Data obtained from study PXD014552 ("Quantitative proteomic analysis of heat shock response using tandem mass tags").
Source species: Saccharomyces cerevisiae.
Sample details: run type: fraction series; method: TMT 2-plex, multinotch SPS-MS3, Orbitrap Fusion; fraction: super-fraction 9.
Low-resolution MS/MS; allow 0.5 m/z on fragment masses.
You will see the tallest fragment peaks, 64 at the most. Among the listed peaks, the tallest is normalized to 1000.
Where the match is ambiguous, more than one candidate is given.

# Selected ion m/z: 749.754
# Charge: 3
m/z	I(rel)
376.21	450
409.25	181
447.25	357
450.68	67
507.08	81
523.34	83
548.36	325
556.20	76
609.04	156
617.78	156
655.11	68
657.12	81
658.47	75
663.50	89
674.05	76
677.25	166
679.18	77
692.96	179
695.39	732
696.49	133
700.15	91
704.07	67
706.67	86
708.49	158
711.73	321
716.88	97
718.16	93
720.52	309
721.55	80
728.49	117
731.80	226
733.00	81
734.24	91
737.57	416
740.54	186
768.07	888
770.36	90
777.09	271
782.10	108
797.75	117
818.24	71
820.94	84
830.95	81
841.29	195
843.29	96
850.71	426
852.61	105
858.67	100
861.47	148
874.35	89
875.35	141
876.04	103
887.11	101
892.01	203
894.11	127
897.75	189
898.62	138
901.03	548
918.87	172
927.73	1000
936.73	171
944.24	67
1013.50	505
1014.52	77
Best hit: no confident match
Observed mass: 2246.240 Da